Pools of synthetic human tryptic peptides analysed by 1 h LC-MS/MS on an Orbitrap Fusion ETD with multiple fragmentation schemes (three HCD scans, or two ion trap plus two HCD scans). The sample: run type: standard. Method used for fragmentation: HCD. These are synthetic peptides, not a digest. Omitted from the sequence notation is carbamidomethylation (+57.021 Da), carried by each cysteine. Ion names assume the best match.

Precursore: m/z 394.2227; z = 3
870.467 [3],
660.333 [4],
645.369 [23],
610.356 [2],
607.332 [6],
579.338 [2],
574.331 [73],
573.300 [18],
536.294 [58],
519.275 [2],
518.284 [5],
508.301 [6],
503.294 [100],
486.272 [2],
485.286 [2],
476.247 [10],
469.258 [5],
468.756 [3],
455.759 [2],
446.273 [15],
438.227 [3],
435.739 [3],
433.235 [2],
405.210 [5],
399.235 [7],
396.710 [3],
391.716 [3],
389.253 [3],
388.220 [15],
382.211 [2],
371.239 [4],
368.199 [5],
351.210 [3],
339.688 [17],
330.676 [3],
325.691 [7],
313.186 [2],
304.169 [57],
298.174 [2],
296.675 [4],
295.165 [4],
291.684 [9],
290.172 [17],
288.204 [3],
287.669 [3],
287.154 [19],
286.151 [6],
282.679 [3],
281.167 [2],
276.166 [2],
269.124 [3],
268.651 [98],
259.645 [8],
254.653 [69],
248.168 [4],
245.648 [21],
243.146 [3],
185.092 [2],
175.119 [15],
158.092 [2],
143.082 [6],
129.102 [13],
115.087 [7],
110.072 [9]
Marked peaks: 110.072 -> immonium H | 115.087 -> int AA-CO | 143.082 -> int AA | 158.092 -> y1-NH3+ | 175.119 -> y1+ | 243.146 -> y5-H2O++ | 259.645 -> b4-H2O++ | 268.651 -> b4++ | 269.124 -> b2-NH3+ | 286.151 -> b2+ | 287.669 -> y6++ | 288.204 -> y2+ | 295.165 -> b5-H2O++ | 304.169 -> b5++ | 339.688 -> b6++ | 351.210 -> y10+++ | 368.199 -> b7++ | 371.239 -> a3+ | 382.211 -> b3-NH3+ | 388.220 -> p-H2O+++ | 389.253 -> y3+ | 391.716 -> y8++ | 396.710 -> b8++ | 399.235 -> b3+ | 438.227 -> b9-H2O++ | 446.273 -> y4+ | 485.286 -> y5-H2O+ | 486.272 -> y5-NH3+ | 503.294 -> y5+ | 508.301 -> a4+ | 518.284 -> b4-H2O+ | 536.294 -> b4+ | 574.331 -> y6+ | 579.338 -> a5+ | 607.332 -> b5+ | 645.369 -> y7+
Likeliest peptide: ERIHAAGGTIR, probability 0.99
Error: -0.8 ppm
Explained intensity: 71%
Bonds covered: 10 of 10
Residues whose order the peaks leave open: none
Likely co-fragmented peptide: PSKPLSPAETR [z=3] - 185.092 -> b2+ | 276.166 -> y2+ | 313.186 -> b3+ | 405.210 -> y3+ | 476.247 -> y4+ | 573.300 -> y5+ | 610.356 -> b6+ | 660.333 -> y6+ | 870.467 -> y8+